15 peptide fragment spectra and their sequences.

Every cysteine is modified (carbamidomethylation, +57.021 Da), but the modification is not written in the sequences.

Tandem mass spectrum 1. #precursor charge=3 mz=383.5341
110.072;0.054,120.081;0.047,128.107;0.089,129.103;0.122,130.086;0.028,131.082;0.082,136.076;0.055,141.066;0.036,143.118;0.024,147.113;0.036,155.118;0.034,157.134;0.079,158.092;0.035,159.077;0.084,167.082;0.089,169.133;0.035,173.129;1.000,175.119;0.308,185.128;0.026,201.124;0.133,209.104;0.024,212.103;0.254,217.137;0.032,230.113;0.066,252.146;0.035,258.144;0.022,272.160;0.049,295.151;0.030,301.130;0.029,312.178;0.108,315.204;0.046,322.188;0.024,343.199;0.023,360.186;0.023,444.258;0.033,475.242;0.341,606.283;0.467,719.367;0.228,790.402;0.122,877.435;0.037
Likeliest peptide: TVASALMYHR
Confidence: near certain
Intensity explained: 84%
Bond coverage: 8 of 9
Source protein: Kelch-like protein 22 (KLHL22, Q53GT1)
Position in protein: 269-278
Assignments:
y1: 175.119
y2: 312.178
y3: 475.242
y4: 606.283
y5: 719.367
y5++: 360.186
y6: 790.402
y7: 877.435
b2: 201.124
b3: 272.160
y1-NH3: 158.092
y2-NH3: 295.151
a2: 173.129
internal-AS-CO: 131.082
internal-AS-H2O: 141.066
internal-AL-CO: 157.134
internal-AS: 159.077
internal-AL: 185.128
internal-ASA-H2O: 212.103
internal-ASA: 230.113
internal-VAS: 258.144
internal-YH: 301.130
internal-ASAL: 343.199
immonium H: 110.072
immonium Y: 136.076

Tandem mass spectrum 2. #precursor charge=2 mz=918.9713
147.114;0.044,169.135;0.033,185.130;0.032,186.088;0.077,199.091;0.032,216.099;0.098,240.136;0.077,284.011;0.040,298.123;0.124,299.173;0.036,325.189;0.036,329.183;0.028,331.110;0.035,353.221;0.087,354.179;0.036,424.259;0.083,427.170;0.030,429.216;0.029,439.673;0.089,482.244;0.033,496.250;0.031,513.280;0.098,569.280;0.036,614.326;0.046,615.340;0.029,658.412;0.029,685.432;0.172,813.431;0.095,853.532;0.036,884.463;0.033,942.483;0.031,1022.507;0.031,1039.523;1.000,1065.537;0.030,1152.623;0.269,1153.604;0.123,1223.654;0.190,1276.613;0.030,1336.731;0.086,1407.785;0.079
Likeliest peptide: (ac)-QCVALALPEAQTGPSPR
Confidence: near certain
Intensity explained: 57%
Bond coverage: 10 of 16
Source protein: Heat shock protein beta-9 (HSPB9, Q9BQS6)
Position in protein: 130-146
Assignments:
y5: 513.280
y6: 614.326
y8: 813.431
y9: 942.483
y10: 1039.523
y11: 1152.623
y12: 1223.654
y13: 1336.731
y14: 1407.785
b2: 331.110
y5-NH3: 496.250
y10-NH3: 1022.507
internal-AL: 185.130

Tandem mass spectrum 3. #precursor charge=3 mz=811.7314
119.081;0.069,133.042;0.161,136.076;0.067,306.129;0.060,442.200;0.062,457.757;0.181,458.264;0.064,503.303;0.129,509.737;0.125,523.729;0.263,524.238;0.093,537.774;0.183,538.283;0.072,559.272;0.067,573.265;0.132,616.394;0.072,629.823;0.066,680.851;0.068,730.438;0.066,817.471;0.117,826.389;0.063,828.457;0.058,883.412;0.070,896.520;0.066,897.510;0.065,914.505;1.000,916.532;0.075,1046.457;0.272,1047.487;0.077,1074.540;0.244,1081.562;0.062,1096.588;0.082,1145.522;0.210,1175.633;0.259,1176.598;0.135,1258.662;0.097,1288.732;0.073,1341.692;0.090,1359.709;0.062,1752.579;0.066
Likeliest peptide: M(ox)WNQHLGYVLTCPSNLGTGLR
Confidence: very likely
Intensity explained: 57%
Bond coverage: 6 of 20
Source protein: Creatine kinase M-type (CKM, P06732)
Position in protein: 272-292
Assignments:
y5: 503.303
y9: 914.505
y9++: 457.757
y10: 1074.540
y10++: 537.774
b7++: 442.200
b8: 1046.457
b8++: 523.729
b9: 1145.522
b9++: 573.265
a2: 306.129
immonium C(cam): 133.042
immonium Y: 136.076

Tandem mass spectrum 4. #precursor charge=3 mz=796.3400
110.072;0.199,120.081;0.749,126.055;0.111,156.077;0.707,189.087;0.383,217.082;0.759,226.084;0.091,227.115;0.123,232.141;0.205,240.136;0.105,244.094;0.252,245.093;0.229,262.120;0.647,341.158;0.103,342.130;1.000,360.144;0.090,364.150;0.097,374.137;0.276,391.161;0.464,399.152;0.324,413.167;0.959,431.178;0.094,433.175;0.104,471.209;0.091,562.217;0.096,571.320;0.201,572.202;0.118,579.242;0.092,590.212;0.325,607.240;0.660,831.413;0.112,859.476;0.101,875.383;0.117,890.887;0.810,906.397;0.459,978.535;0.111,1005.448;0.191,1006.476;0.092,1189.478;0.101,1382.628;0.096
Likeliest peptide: SEFNEPGEDFTEVHQNWNAH
Confidence: very likely
Intensity explained: 70%
Bond coverage: 8 of 19
Source protein: H/ACA ribonucleoprotein complex non-core subunit NAF1 (NAF1, Q96HR8)
Position in protein: 339-358
Assignments:
y1: 156.077
y2: 227.115
y3: 341.158
y7: 906.397
y11: 1382.628
y15++: 890.887
b2: 217.082
b3: 364.150
b5: 607.240
b5-NH3: 590.212
a2: 189.087
a5: 579.242
internal-NE-H2O: 226.084
internal-NE: 244.094
internal-FN: 262.120
internal-EFN: 391.161
internal-PGED: 399.152
internal-EPGE: 413.167
immonium H: 110.072
immonium F: 120.081

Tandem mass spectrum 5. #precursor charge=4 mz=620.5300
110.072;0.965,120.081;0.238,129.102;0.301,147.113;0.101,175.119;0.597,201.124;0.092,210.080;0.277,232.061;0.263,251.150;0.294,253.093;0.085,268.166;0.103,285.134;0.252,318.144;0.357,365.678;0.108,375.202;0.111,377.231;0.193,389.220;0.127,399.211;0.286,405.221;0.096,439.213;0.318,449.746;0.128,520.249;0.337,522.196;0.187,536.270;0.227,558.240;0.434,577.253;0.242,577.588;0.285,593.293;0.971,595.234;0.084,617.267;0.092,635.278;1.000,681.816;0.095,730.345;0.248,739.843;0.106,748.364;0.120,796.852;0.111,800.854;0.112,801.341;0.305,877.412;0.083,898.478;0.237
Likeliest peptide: (ac)-LGGHDDLHDDLQEDFHGHSHR
Confidence: very likely
Intensity explained: 51%
Bond coverage: 9 of 20
Source protein: Zinc transporter SLC39A7 (SLC39A7, Q92504)
Position in protein: 28-48
Assignments:
y1: 175.119
y3: 399.211
y4: 536.270
y5: 593.293
y6: 730.345
y6++: 365.678
y7: 877.412
y7++: 439.213
y11++: 681.816
y13++: 796.852
y14+++: 577.253
internal-LH: 251.150
internal-HD: 253.093
internal-FH: 285.134
immonium H: 110.072
immonium F: 120.081
y14+++ isotope: 577.588

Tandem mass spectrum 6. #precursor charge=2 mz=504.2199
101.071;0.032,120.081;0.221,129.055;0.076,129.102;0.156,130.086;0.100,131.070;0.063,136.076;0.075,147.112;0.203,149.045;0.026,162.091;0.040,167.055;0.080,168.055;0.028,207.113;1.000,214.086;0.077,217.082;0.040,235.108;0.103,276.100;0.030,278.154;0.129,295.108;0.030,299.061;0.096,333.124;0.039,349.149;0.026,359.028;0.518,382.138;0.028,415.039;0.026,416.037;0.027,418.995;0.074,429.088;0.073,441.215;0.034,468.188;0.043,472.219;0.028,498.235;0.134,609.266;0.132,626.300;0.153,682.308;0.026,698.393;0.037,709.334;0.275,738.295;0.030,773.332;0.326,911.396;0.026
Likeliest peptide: SFM(ox)QGYMK
Confidence: near certain
Intensity explained: 70%
Bond coverage: 6 of 7
Source protein: Apolipoprotein C-III (APOC3, P02656)
Position in protein: 30-37
Assignments:
y1: 147.112
y2: 278.154
y3: 441.215
y4: 498.235
y5: 626.300
y6: 773.332
b2: 235.108
b3: 382.138
y1-H2O: 129.102
y1-NH3: 130.086
y5-NH3: 609.266
y6-CH4SO: 709.334
a2: 207.113
precursor-CH4SO++: 472.219
internal-M(ox)Q: 276.100
internal-FM(ox): 295.108
internal-M(ox)QG: 333.124
internal-QGY: 349.149
immonium Q: 101.071
immonium F: 120.081
immonium Y: 136.076

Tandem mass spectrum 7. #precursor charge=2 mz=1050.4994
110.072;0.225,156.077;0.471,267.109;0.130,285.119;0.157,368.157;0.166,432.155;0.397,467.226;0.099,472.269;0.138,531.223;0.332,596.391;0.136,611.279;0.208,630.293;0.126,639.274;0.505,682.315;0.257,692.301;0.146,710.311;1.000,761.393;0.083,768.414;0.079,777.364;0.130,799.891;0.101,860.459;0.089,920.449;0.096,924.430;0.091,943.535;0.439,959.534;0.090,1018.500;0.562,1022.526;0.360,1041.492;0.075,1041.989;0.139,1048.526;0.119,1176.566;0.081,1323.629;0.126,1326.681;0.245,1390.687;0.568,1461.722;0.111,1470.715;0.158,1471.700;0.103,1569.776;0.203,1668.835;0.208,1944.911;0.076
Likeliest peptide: SLDADHAPLQQFFVVM(ox)EH
Confidence: near certain
Intensity explained: 81%
Bond coverage: 11 of 17
Source protein: RUN and FYVE domain-containing protein 1 (RUFY1, Q96T51)
Position in protein: 137-154
Assignments:
y1: 156.077
y2: 285.119
y3: 432.155
y4: 531.223
y5: 630.293
y6: 777.364
y7: 924.430
y11: 1390.687
y12: 1461.722
y13++: 799.891
b6: 639.274
b7: 710.311
b9: 920.449
b11: 1176.566
b12: 1323.629
b13: 1470.715
b14: 1569.776
b15: 1668.835
b17: 1944.911
y2-H2O: 267.109
y3-CH4SO: 368.157
y4-CH4SO: 467.226
y11-CH4SO: 1326.681
b7-H2O: 692.301
a6: 611.279
a7: 682.315
precursor-CH4SO++: 1018.500
precursor-H2O++: 1041.492
precursor-NH3++: 1041.989
immonium H: 110.072

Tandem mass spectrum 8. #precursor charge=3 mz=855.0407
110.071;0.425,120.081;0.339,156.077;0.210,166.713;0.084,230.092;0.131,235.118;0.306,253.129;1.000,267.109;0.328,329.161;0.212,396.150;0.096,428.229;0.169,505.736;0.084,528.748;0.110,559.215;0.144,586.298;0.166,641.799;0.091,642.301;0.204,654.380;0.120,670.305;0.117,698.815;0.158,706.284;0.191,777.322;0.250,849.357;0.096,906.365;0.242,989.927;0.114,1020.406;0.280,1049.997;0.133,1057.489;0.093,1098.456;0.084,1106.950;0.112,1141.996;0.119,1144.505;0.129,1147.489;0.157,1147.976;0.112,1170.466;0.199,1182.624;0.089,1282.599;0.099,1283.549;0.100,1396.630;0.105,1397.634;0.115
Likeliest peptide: HEEYFAENFGGPEGEFHFSVPH
Confidence: near certain
Intensity explained: 69%
Bond coverage: 14 of 21
Source protein: Atypical kinase COQ8A, mitochondrial (COQ8A, Q8NI60)
Position in protein: 64-85
Assignments:
y1: 156.077
y2: 253.129
y5: 586.298
y9++: 528.748
y11: 1282.599
y11++: 641.799
y12++: 670.305
y13: 1396.630
y13++: 698.815
b2: 267.109
b3: 396.150
b4: 559.215
b5: 706.284
b6: 777.322
b7: 906.365
b8: 1020.406
y2-H2O: 235.118
b20-NH3++: 1147.489
precursor-NH3+++: 849.357
immonium H: 110.071
immonium F: 120.081
y13 isotope: 1397.634

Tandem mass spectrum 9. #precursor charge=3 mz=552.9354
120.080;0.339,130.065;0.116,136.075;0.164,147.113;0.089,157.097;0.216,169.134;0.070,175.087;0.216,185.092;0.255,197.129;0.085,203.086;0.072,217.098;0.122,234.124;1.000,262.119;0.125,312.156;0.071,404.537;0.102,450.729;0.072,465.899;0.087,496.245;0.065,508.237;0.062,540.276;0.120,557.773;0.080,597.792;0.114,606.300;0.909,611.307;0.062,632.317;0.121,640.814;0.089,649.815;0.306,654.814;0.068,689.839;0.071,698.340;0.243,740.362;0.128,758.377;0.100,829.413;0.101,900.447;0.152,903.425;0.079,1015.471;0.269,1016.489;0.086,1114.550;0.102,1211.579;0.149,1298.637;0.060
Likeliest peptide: NFPSPVDAAFRQGHN
Confidence: near certain
Intensity explained: 78%
Bond coverage: 9 of 14
Source protein: Hemopexin (HPX, P02790)
Position in protein: 92-106
Assignments:
y5: 611.307
y6: 758.377
y7: 829.413
y8: 900.447
y8++: 450.729
y9: 1015.471
y9++: 508.237
y10: 1114.550
y10++: 557.773
y11: 1211.579
y11++: 606.300
y12: 1298.637
y12++: 649.815
y13++: 698.340
y13+++: 465.899
b2: 262.119
y11-NH3++: 597.792
y12-H2O++: 640.814
y13-NH3++: 689.839
a2: 234.124
internal-PS-CO: 157.097
internal-PV-CO: 169.134
internal-PS: 185.092
internal-PV: 197.129
internal-PVD: 312.156
internal-PSPVD: 496.245
immonium F: 120.080

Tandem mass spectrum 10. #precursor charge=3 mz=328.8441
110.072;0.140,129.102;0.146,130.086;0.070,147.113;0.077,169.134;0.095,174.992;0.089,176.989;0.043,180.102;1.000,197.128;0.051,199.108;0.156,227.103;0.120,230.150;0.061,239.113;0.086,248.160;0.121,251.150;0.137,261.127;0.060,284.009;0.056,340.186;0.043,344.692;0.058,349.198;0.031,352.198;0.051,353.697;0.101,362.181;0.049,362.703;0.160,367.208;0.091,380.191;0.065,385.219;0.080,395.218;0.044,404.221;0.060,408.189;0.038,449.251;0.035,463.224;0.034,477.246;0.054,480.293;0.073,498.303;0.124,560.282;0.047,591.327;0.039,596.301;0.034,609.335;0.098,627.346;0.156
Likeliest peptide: LM(ox)PELHTK
Confidence: near certain
Intensity explained: 46%
Bond coverage: 6 of 7
Source protein: Zinc finger protein 397 (ZNF397, Q8NF99)
Position in protein: 79-86
Assignments:
y1: 147.113
y2: 248.160
y3: 385.219
y4: 498.303
y5: 627.346
y6++: 362.703
b2: 261.127
y1-H2O: 129.102
y1-NH3: 130.086
y2-H2O: 230.150
y3-H2O: 367.208
y4-H2O: 480.293
y5-H2O: 609.335
y6-H2O++: 353.697
b2-CH4SO: 197.128
internal-PEL: 340.186
internal-LHT: 352.198
internal-ELH-H2O: 362.181
internal-ELH: 380.191
internal-PELH: 477.246
immonium H: 110.072

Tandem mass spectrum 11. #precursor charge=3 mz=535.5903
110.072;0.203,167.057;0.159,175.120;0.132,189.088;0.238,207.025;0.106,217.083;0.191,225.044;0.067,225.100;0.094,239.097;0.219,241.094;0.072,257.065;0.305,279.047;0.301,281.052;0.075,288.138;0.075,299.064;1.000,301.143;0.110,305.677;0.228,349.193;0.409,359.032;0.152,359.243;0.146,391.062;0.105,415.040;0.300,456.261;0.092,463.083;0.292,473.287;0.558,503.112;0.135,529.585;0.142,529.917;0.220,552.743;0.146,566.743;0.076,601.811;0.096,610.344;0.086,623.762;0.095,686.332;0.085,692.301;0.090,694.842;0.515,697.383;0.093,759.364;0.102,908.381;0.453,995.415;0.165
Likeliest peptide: SEADRFSDSHNALR
Confidence: near certain
Intensity explained: 54%
Bond coverage: 8 of 13
Source protein: Nuclear pore membrane glycoprotein 210 (NUP210, Q8TEM1)
Position in protein: 165-178
Assignments:
y1: 175.120
y3: 359.243
y4: 473.287
y5: 610.344
y5++: 305.677
y6: 697.383
y6++: 349.193
y10++: 601.811
y12++: 694.842
y13++: 759.364
b2: 217.083
b8: 908.381
b9: 995.415
b10++: 566.743
b11++: 623.762
y4-NH3: 456.261
y12-NH3++: 686.332
a2: 189.088
precursor-H2O+++: 529.585
precursor-NH3+++: 529.917
internal-SH: 225.100
immonium H: 110.072

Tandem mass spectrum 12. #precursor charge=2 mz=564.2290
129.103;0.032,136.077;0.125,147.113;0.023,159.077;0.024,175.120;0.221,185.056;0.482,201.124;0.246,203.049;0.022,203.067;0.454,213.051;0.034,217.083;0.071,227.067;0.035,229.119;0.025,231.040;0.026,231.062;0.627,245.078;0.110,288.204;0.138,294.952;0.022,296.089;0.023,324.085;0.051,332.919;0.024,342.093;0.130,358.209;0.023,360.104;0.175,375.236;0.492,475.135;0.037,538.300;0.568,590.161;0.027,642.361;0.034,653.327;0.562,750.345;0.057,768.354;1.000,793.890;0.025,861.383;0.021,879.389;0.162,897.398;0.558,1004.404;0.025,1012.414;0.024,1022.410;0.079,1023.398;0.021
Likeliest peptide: DDEDDYSLR
Confidence: near certain
Intensity explained: 86%
Bond coverage: 7 of 8
Source protein: Testis-expressed protein 9 (TEX9, Q8N6V9)
Position in protein: 80-88
Assignments:
y1: 175.120
y2: 288.204
y3: 375.236
y4: 538.300
y5: 653.327
y6: 768.354
y7: 897.398
b2: 231.062
b3: 360.104
b4: 475.135
b5: 590.161
y3-NH3: 358.209
y6-H2O: 750.345
y7-H2O: 879.389
b2-H2O: 213.051
b3-H2O: 342.093
a2: 203.067
internal-SL: 201.124
internal-DE-CO: 217.083
internal-DE-H2O: 227.067
internal-DE: 245.078
immonium Y: 136.077

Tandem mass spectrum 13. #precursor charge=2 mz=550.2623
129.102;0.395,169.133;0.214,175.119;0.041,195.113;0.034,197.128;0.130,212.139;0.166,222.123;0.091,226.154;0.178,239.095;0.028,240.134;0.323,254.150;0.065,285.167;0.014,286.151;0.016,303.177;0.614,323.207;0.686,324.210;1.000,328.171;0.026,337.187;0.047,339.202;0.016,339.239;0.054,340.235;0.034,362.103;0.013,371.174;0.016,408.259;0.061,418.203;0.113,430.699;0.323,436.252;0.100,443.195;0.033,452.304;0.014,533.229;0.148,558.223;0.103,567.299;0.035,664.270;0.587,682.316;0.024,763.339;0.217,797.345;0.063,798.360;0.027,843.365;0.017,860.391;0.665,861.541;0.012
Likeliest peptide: (pyro)-QKPVMDDQR
Confidence: near certain
Intensity explained: 65%
Bond coverage: 7 of 8
Source protein: HLA class II histocompatibility antigen gamma chain (CD74, P04233)
Position in protein: 13-21
Assignments:
y1: 175.119
y2: 303.177
y3: 418.203
y4: 533.229
y5: 664.270
y6: 763.339
y7: 860.391
y7++: 430.699
b2: 240.134
b3: 337.187
b4: 436.252
b5: 567.299
b6: 682.316
b7: 797.345
y2-H2O: 285.167
y2-NH3: 286.151
y7-NH3: 843.365
b2-H2O: 222.123
a2: 212.139
a4: 408.259
internal-PV-CO: 169.133
internal-PV: 197.128
internal-KP: 226.154
internal-PVM: 328.171
internal-MDD: 362.103
internal-PVMD: 443.195
internal-PVMDD: 558.223

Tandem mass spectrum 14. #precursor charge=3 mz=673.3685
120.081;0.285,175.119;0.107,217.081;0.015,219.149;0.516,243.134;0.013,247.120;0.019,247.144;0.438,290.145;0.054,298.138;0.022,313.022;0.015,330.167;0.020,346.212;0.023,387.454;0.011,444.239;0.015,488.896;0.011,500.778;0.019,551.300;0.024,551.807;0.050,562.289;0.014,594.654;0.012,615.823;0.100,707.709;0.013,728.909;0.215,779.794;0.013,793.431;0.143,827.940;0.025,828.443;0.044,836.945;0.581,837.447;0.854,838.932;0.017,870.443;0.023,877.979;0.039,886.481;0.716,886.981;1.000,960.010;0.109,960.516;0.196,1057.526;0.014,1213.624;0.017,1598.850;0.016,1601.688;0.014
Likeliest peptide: VFVSELLETLAQLREDR
Confidence: near certain
Intensity explained: 95%
Bond coverage: 11 of 16
Source protein: Enoyl-CoA hydratase domain-containing protein 2, mitochondrial (ECHDC2, Q86YB7)
Position in protein: 59-75
Assignments:
y1: 175.119
y2: 290.145
y7++: 444.239
y8++: 500.778
y9++: 551.300
y10++: 615.823
y12++: 728.909
y13++: 793.431
y14++: 836.945
y15++: 886.481
y16++: 960.010
b2: 247.144
b3: 346.212
b5: 562.289
y7-NH3: 870.443
y10-NH3: 1213.624
y14-H2O++: 827.940
y14-NH3++: 828.443
a2: 219.149
internal-SE: 217.081
internal-EL: 243.134
internal-SEL: 330.167
immonium F: 120.081
y14++ isotope: 837.447
y15++ isotope: 886.981
y16++ isotope: 960.516

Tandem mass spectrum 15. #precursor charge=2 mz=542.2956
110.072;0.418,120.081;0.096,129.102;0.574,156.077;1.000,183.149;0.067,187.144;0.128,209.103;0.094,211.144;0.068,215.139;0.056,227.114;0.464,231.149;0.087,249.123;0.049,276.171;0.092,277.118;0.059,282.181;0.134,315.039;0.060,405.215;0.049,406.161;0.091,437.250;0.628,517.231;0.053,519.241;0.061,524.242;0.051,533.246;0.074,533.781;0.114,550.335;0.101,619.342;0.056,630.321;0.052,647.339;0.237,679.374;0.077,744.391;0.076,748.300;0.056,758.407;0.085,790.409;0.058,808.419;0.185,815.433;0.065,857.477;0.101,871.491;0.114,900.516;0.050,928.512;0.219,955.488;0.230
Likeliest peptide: KFEEIPIAH
Confidence: near certain
Intensity explained: 78%
Bond coverage: 8 of 8
Source protein: Small ribosomal subunit protein uS11m (MRPS11, P82912)
Position in protein: 79-87
Assignments:
y1: 156.077
y2: 227.114
y4: 437.250
y5: 550.335
y6: 679.374
y7: 808.419
y8: 955.488
b2: 276.171
b3: 405.215
b5: 647.339
b6: 744.391
b7: 857.477
b8: 928.512
y2-H2O: 209.103
y7-H2O: 790.409
b4-NH3: 517.231
a5: 619.342
a8: 900.516
precursor-NH3++: 533.781
internal-IP-CO: 183.149
internal-IP: 211.144
internal-FE-CO: 249.123
internal-FE: 277.118
internal-PIA: 282.181
internal-FEE: 406.161
internal-FEEI: 519.241
immonium H: 110.072
immonium F: 120.081

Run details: Biological source: Homo sapiens. The peptide ions were fragmented by HCD.